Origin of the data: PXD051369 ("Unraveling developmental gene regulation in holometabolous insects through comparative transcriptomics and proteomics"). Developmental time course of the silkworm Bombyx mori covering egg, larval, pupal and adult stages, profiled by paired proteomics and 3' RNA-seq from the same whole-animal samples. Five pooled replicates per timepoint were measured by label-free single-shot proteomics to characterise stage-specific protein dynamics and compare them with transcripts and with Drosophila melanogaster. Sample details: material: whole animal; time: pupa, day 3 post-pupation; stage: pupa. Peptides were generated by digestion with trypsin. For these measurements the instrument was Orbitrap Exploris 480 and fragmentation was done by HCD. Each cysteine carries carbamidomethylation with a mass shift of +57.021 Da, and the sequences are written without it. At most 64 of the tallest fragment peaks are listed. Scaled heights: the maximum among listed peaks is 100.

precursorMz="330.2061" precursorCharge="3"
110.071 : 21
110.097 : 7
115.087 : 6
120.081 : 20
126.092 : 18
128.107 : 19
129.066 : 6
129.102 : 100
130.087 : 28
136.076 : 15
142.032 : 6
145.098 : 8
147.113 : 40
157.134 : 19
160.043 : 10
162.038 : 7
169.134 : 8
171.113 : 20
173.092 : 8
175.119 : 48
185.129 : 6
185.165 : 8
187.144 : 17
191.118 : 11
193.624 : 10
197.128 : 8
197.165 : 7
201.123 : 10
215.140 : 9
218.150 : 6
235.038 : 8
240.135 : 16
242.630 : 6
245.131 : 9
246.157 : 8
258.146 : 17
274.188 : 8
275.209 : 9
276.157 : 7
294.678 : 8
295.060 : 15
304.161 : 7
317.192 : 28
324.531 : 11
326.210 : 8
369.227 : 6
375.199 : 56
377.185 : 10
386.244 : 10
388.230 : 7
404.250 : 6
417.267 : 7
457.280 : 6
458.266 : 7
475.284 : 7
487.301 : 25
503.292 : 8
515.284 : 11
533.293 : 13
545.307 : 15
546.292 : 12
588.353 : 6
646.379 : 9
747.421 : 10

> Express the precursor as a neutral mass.
From (m/z − 1.00728) × 3 we get 987.596 Da.

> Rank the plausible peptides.
KLTLEEKK
Confidence in the match: 99%

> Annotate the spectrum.
129.102: y1-H2O
130.087: y1-NH3
147.113: y1
193.624: y3-H2O²⁺
258.146: y4-H2O²⁺
275.209: y2
324.531: precursor-NH3³⁺
326.210: b3-NH3
386.244: y3-H2O
404.250: y3
515.284: y4-H2O
533.293: y4
646.379: y5
747.421: y6